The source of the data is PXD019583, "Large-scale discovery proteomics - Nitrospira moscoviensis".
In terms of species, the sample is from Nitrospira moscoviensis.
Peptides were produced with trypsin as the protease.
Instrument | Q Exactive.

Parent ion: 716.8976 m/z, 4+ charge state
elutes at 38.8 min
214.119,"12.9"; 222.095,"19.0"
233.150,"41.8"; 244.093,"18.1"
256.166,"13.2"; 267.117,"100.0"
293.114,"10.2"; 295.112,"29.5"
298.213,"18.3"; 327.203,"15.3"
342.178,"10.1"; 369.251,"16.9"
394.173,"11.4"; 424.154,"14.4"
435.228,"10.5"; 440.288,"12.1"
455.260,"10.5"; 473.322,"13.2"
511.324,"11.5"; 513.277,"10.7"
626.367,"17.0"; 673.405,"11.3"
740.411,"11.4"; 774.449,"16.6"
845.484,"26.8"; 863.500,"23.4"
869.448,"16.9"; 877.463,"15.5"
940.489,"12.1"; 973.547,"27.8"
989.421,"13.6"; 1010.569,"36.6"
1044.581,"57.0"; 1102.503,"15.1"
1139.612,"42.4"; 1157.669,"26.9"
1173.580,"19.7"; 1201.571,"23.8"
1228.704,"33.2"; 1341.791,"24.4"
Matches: {"KQQQINEAEGAAAAILAIAQATAEGLRK": "99%"}
Mods: none
Precursor mass error: +3.4 ppm
Explained intensity: 45%
From protein: Stomatin-like protein 2 (Stoml, A0A0K2GK56)
Residues: 218-245
Protein's organism: Nitrospira moscoviensis
Neutral mass: 2863.561 Da
Residues the ladder does not order: K1-Q4, E9-I15, A23-E24, G25-K28
Marked peaks: 1044.581 is y10 | 1228.704 is y12 | 973.547 is y9 | 1157.669 is y11 | 845.484 is y8 | 1341.791 is y13 | 298.213 is internal AIL | 626.367 is b5 | 869.448 is b7 | 369.251 is internal AAIL | 774.449 is y7 | 327.203 is internal AAAI | 256.166 is internal AAI | 473.322 is y4 | 214.119 is internal AAA | 940.489 is b8 | 740.411 is b6 | 673.405 is y6 | 513.277 is b4 | 435.228 is b7++